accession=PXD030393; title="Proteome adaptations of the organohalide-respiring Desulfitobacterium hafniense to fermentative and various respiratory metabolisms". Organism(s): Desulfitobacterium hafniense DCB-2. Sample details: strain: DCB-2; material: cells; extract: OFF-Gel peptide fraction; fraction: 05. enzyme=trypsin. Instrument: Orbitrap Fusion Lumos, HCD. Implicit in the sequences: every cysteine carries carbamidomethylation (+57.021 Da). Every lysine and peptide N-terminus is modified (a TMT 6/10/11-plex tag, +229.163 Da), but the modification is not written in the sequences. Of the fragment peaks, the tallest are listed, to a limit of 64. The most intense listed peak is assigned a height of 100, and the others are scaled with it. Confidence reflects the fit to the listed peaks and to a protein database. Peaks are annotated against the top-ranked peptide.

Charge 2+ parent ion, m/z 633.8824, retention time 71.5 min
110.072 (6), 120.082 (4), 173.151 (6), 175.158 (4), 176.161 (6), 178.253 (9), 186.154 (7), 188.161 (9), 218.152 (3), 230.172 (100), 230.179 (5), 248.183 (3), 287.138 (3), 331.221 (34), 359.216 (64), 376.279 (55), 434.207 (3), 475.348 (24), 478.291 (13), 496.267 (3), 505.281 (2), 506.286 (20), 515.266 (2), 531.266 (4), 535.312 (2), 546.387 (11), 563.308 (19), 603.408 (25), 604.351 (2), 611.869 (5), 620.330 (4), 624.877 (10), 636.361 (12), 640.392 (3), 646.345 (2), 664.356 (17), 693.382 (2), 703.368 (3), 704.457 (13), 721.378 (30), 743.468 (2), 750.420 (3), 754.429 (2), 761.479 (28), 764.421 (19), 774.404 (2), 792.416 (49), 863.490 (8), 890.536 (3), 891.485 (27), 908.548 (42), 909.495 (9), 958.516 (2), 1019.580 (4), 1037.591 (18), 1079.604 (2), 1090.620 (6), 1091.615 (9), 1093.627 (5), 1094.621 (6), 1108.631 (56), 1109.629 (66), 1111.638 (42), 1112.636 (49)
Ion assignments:
376.279  y1+
475.348  y2+
546.387  y3+
603.408  y4+
704.457  y5+
761.479  y6+
908.548  y7+
359.216  b1+
506.286  b2+
563.308  b3+
664.356  b4+
721.378  b5+
792.416  b6+
891.485  b7+
743.468  y6-H2O+
890.536  y7-H2O+
646.345  b4-H2O+
703.368  b5-H2O+
774.404  b6-H2O+
331.221  a1+
478.291  a2+
535.312  a3+
636.361  a4+
693.382  a5+
764.421  a6+
863.490  a7+
624.877  p-H2O++
287.138  internal-GTGA
120.082  F immonium
230.172  tag ion
Putative peptide: EFGTGAVK [almost certain]
Chemical formula: C52[13C]8H97N11[15N]2O16
Intensity explained: 64%
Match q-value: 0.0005
Protein: Valine--tRNA ligase (valS, B8FVG4)
Neutral mass: 1265.750 Da
Residues whose order the peaks leave open: none